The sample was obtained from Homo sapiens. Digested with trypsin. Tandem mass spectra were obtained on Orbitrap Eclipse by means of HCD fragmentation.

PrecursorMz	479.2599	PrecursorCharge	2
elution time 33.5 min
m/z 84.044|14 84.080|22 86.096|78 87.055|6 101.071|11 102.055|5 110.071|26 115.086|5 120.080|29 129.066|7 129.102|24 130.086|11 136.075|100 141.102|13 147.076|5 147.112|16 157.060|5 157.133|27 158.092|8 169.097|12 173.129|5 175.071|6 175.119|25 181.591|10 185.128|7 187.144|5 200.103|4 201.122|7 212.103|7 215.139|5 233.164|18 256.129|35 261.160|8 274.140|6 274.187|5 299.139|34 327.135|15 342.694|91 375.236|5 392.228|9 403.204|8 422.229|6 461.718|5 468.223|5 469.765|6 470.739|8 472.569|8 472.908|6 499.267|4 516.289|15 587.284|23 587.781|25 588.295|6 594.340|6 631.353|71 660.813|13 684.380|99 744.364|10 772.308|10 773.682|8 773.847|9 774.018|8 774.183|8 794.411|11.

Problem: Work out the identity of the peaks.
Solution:
| m/z | ion |
|---|---|
| 86.096 | imm(L/I) |
| 87.055 | imm(N) |
| 147.076 | a2 |
| 157.060 | b2-H2O |
| 158.092 | y1-NH3 |
| 175.071 | b2 |
| 175.119 | y1 |
| 256.129 | b3-H2O |
| 274.140 | b3 |
| 342.694 | y6++ |
| 392.228 | y7++ |
| 403.204 | y3 |
| 499.267 | y4-NH3 |
| 516.289 | y4 |
| 684.380 | y6 |

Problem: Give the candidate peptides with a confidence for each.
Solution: SSVPAINNR (confident)